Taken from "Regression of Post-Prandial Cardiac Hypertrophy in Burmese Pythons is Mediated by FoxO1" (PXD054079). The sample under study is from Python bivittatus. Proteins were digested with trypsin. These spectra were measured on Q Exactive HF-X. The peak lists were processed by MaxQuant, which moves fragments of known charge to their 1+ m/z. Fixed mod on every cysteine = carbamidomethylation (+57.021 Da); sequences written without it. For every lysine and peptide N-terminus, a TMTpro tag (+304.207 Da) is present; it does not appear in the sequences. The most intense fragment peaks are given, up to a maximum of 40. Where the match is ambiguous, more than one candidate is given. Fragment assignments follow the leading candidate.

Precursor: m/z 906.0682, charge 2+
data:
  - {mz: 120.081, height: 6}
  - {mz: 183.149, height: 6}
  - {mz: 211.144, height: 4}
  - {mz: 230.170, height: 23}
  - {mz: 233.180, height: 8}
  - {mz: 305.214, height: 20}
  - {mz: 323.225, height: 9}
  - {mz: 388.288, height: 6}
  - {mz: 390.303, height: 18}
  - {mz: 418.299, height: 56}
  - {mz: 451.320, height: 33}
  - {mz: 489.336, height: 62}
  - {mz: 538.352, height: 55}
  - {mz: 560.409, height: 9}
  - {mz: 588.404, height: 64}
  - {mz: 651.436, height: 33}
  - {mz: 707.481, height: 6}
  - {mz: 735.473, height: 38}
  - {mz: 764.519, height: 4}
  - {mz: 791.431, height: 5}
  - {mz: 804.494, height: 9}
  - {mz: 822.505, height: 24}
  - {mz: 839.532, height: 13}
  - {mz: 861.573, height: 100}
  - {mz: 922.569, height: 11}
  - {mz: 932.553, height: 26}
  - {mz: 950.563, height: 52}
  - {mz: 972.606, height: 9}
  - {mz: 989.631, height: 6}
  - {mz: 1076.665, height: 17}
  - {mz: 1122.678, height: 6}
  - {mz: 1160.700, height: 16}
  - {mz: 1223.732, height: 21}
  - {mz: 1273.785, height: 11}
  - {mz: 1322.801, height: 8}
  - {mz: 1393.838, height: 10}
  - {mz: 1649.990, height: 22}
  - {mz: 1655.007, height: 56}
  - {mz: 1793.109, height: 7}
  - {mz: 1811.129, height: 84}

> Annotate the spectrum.
mz,ion
451.320,y1
538.352,y2
651.436,y3
764.519,y4
861.573,y5
989.631,y6
1076.665,y7
1223.732,y8
1322.801,y9
1393.838,y10
418.299,b1
489.336,b2
588.404,b3
735.473,b4
822.505,b5
950.563,b6
1160.700,b8
1273.785,b9
972.606,y6-NH3
804.494,b5-H2O
932.553,b6-H2O
390.303,a1
560.409,a3
707.481,a4
922.569,a6
1811.129,p
183.149,internal PI-CO
211.144,internal PI
120.081,immonium F
305.214,intact tag

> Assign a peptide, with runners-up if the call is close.
LAVFSQPIISK, confident

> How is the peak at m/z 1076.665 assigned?
What appears at m/z 1076.665 is y7, namely the last 7 residues (SQPIISK), charge 1+.

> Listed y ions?
y1, y2, y3, y4, y5, y6, y7, y8, y9 and y10.

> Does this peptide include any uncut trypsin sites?
Zero.

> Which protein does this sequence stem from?
Ryanodine receptor 2 (RYR2, A0A9F5IKN2), residues 3215 to 3225.